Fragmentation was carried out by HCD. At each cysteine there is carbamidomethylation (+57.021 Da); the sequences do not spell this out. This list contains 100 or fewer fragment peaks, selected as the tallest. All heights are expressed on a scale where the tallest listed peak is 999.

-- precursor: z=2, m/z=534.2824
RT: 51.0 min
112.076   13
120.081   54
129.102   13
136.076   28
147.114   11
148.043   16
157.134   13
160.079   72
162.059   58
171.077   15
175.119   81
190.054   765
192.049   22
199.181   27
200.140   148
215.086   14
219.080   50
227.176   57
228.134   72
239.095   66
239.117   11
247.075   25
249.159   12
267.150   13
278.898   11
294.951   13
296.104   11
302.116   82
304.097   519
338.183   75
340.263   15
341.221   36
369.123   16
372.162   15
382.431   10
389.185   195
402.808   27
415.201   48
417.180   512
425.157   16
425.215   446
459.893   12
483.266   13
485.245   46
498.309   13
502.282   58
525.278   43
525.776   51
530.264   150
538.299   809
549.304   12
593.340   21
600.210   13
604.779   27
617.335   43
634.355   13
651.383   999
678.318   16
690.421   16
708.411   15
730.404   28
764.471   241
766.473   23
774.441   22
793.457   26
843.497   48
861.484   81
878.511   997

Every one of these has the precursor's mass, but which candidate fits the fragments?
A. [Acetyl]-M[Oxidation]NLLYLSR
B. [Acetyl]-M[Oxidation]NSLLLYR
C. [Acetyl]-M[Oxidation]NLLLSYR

Chosen: C ([Acetyl]-M[Oxidation]NLLLSYR).

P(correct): 99%
Ions assigned: 651.38 y(5), 878.51 y(7), 538.30 y(4), 190.05 b(1), 304.10 b(2), 417.18 b(3), 425.22 y(3), 764.47 y(6), 389.19 a(3), 530.26 b(4), 200.14 internal NL-CO, 175.12 y(1), 861.48 y(7)-NH3, 338.18 y(2), 228.13 internal NL, 162.06 a(1), 502.28 p-CH4SO^2, 227.18 internal LL, 525.78 p-H2O^2 iso1, 525.28 p-H2O^2, 341.22 internal NLL, 136.08 Y immonium, 199.18 internal LL-CO, 634.36 y(5)-NH3